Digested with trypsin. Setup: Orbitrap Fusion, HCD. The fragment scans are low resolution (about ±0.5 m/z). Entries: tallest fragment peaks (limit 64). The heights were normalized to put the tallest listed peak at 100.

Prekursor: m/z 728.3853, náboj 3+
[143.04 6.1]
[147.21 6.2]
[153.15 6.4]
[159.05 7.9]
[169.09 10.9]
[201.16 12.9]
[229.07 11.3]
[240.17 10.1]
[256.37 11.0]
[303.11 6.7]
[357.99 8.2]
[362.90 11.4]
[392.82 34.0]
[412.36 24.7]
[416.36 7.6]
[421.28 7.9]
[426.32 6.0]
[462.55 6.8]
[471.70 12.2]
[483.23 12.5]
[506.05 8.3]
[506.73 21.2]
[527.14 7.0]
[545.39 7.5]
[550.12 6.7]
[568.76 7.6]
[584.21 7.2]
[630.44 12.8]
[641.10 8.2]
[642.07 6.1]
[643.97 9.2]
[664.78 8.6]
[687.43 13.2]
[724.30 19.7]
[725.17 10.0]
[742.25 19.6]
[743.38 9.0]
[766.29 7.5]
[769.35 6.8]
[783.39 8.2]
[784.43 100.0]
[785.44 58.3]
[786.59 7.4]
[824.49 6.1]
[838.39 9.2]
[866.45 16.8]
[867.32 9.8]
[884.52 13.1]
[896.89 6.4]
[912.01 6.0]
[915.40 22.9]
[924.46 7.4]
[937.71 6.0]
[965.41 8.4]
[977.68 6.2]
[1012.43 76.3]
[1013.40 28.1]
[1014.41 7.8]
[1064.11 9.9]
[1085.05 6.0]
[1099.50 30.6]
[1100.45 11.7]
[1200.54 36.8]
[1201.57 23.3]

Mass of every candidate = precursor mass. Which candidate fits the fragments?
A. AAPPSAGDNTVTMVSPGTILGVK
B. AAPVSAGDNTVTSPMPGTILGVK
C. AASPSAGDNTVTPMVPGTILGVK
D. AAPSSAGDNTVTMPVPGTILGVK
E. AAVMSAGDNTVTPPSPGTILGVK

B, that is, AAPVSAGDNTVTSPMPGTILGVK.

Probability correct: 99%
Assignments:
143.04,b2
147.21,y1
229.07,y2-NH3
240.17,b3
303.11,y3
392.82,y8^2
416.36,y4
426.32,b5
483.23,b11-H2O^2
506.73,y10^2
550.12,y11^2
630.44,y6
687.43,y7
783.39,b9
784.43,y8
785.44,y8 isotope
866.45,b10-H2O
884.52,b19^2 or b10
915.40,y9
965.41,b11-H2O
1012.43,y10
1013.40,y10 isotope
1099.50,y11
1100.45,y11 isotope
1200.54,y12
1201.57,y12 isotope